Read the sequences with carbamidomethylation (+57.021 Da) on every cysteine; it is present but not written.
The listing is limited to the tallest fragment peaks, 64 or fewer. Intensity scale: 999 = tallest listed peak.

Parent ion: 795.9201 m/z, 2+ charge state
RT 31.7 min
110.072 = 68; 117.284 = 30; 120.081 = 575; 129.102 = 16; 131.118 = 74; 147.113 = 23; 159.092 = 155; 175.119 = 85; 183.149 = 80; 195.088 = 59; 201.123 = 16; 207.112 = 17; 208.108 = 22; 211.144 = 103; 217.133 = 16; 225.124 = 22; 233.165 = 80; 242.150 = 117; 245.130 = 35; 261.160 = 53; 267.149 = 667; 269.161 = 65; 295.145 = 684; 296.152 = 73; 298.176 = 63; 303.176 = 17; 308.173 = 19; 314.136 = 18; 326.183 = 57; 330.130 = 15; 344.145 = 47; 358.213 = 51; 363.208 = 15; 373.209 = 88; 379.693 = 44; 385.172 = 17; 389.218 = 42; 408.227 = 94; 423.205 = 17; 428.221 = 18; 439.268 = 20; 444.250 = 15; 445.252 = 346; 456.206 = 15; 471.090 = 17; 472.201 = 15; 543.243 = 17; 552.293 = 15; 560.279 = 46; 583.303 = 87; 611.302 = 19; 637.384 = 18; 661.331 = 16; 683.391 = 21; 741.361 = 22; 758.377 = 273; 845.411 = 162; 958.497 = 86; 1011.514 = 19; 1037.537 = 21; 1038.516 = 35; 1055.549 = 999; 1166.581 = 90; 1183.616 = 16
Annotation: {"175.119": "y1+ +R", "303.176": "y2+ +Q", "445.252": "y4+ +AA", "560.279": "y5+ +D", "661.331": "y6+ +T", "758.377": "y7+ +P", "379.693": "y7++", "845.411": "y8+ +S", "423.205": "y8++", "958.497": "y9+ +L", "1055.549": "y10+ +P", "1183.616": "y11+ +Q", "295.145": "b2+ +FF", "408.227": "b3+ +L", "428.221": "y4-NH3+", "1037.537": "y10-H2O+", "1038.516": "y10-NH3+", "1166.581": "y11-NH3+", "583.303": "y11-H2O++", "267.149": "a2+", "183.149": "int. PL-CO", "201.123": "int. LS", "211.144": "int. PL", "233.165": "int. FL-CO", "242.150": "int. LQ", "261.160": "int. FL", "298.176": "int. PLS", "314.136": "int. PTD", "385.172": "int. PTDA", "389.218": "int. FLQ", "456.206": "int. PTDAA", "611.302": "int. PLSPTD", "120.081": "imm. F"}
Top hit: FFLQPLSPTDAAQR - almost certain
Modifications: none | Calculated mass: 1589.8202 Da | Cleavages seen: 11 of 13 | Precursor neutral mass: 1589.826 Da

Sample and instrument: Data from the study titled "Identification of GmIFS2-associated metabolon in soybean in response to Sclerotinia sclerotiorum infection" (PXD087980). Sample origin: Glycine max. Recorded for this sample: strain: Williams 82; material: stem; genotype: GmIFS2-YFP transgenic; treatment: Sclerotinia sclerotiorum infection; extract: anti-GFP co-immunoprecipitation. The protein sample was treated with trypsin for digestion. Recorded on Q Exactive.